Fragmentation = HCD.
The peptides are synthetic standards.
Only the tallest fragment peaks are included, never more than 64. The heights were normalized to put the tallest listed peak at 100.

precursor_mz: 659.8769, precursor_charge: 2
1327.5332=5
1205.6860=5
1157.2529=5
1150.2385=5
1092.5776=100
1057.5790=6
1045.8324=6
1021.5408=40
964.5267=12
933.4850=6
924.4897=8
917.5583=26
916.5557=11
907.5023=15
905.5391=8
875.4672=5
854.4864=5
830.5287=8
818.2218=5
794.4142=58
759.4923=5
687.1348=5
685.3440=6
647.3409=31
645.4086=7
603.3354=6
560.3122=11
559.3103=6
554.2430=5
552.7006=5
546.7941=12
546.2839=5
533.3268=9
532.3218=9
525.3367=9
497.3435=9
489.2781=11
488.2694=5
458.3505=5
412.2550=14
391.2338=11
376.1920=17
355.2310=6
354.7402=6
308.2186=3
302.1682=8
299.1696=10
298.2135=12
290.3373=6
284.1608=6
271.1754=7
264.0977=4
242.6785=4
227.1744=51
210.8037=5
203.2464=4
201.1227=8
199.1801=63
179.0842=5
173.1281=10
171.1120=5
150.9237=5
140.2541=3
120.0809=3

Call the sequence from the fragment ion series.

The precursor ion at m/z 659.8769 carries charge 2+, so its neutral mass is 1317.739 Da.

y ladder as read from the C-terminus, with water plus a proton (19.018) as the base:
y(n) 376.1920: +357.1742 = a gap, not read here
y(n) 489.2781: +113.0861 = L/I
y(n) 560.3122: +71.0341 = A
y(n) 647.3409: +87.0287 = S
y(n) 794.4142: +147.0733 = F
y(n) 907.5023: +113.0881 = L/I
y(n) 964.5267: +57.0244 = G
y(n) 1021.5408: +57.0141 = G
y(n) 1092.5776: +71.0368 = A
Taking the last y ion from MH+ leaves 226.17 = a mass that would fit L/I + L/I

b series, read from the N-terminus, starting from a proton (1.007):
b2 227.1744: +226.1671 = a mass that would fit L/I + L/I
b3 298.2135: +71.0391 = A
b4 355.2310: +57.0175 = G
b5 412.2550: +57.0240 = G
b6 525.3367: +113.0817 = L/I

Together the steps give [226.1671]AGGLFSAL[357.1742], with each open stretch written as its mass. L stands for leucine or isoleucine, which have the same mass.

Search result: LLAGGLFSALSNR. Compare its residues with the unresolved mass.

- LL: calculated 226.168, observed 226.1671
- SNR: calculated 357.176, observed 357.1742
Total: 1317.740 Da calculated, 1317.739 Da from the precursor.

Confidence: 99%
Assigned peaks: 1092.5776 is y11 | 199.1801 is a2 | 794.4142 is y7 | 227.1744 is b2 | 1021.5408 is y10 | 647.3409 is y6 | 376.1920 is y3 | 907.5023 is y8 | 412.2550 is b5 | 298.2135 is b3 | 964.5267 is y9 | 546.7941 is y11²⁺ | 560.3122 is y5 | 489.2781 is y4 | 173.1281 is LS-CO internal | 299.1696 is LAGG internal | 497.3435 is a6 | 525.3367 is b6 | 201.1227 is LS internal | 355.2310 is b4 | 603.3354 is y12²⁺ | 1205.6860 is y12 | 171.1120 is GL internal | 120.0809 is immonium F